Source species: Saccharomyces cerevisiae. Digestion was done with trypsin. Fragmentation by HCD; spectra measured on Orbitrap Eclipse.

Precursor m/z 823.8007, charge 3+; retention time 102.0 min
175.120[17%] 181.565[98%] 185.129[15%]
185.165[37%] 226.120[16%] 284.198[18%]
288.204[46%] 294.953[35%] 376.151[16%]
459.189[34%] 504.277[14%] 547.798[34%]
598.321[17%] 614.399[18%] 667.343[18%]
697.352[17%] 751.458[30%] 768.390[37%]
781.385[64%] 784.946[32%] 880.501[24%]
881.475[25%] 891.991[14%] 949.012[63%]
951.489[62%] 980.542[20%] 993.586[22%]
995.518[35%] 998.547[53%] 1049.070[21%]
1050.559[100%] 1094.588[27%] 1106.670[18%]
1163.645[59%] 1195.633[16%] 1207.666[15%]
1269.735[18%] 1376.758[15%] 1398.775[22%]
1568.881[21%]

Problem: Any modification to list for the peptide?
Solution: Yes, specifically acetylation on K15.

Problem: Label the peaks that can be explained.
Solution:
| m/z | ion |
|---|---|
| 175.120 | y1+ +R |
| 288.204 | y2+ +L |
| 504.277 | y4+ +TD |
| 667.343 | y5+ +Y |
| 781.385 | y6+ +N |
| 951.489 | y7+ +K(+42.01) |
| 1050.559 | y8+ +V |
| 1163.645 | y9+ +I |
| 1376.758 | y11+ +NV |
| 980.542 | b9+ |
| 1207.666 | b11+ +IN |
| 185.165 | a2+ |
| 697.352 | int PQLTQE |

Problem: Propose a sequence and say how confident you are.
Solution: VIPQLTQEAINVIVK(+42.01)NYTDLR
Match probability: 0.99

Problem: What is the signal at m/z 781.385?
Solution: The peak at m/z 781.385 is y6+: the last 6 residues (NYTDLR), charge 1+.